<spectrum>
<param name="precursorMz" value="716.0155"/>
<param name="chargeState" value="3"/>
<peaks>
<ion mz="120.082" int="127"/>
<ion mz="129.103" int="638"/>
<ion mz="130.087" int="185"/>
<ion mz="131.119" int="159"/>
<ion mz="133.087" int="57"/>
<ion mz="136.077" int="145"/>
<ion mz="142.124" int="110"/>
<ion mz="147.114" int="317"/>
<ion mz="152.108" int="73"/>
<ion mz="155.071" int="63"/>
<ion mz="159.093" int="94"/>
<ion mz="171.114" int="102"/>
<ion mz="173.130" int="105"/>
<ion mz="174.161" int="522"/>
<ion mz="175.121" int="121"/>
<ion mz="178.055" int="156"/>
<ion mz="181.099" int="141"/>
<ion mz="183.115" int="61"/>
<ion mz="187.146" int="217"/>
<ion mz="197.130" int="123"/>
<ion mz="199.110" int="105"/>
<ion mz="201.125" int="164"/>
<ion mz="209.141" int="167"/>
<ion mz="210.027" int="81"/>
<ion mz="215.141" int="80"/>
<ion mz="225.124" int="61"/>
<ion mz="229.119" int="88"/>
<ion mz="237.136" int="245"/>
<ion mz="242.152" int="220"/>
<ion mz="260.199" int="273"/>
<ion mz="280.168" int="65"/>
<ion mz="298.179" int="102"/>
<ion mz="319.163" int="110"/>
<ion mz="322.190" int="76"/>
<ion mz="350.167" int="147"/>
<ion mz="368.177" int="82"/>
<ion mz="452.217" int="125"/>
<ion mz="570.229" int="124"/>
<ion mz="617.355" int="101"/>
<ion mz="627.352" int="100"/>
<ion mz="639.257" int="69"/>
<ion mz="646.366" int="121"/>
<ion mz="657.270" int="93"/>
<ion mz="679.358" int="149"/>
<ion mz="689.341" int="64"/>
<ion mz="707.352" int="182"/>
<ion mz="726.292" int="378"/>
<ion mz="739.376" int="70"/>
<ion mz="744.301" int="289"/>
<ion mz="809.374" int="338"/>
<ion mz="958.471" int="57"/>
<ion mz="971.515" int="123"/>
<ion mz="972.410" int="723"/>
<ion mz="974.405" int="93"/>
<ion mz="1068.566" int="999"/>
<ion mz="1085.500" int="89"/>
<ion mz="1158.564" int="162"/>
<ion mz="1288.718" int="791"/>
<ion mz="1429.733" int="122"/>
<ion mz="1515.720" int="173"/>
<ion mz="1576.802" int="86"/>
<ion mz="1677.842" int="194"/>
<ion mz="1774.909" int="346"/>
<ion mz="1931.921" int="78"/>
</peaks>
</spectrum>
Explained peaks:
mz,ion
1576.802,y16
237.136,b2 +HV
368.177,b3 +M
657.270,b6 +SDS
744.301,b7 +S
972.410,b9 +LD
1085.500,b10 +L
350.167,b3-H2O
639.257,b6-H2O
726.292,b7-H2O
209.141,a2
280.168,int(PTV-H2O)
298.179,int(PTV)
Best candidate: HVMSDSSLDLPTVSGQHPPAA - fairly high, 85% / another sequence or form - very low, 15%
PTMs: none
Theoretical neutral mass: 2145.0161 Da
Explained intensity: 21%
Bonds covered: 7 of 20
From protein: Synergin gamma (SYNRG, Q9UMZ2)
Location: 849-869
Species: Homo sapiens
Stretches of unproven order: H1-V2, S4-D5, L8-D9, P11-A21

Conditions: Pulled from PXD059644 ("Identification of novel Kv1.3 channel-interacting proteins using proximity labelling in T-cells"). Species: Homo sapiens. The sample: strain: Jurkat clone E6-1; material: cells; medium: RPMI-1640 with 10% FBS. The peptides come from proteins digested with trypsin. The data come from Q Exactive. Fragment peaks have been charge-reduced to 1+ wherever their charge could be determined.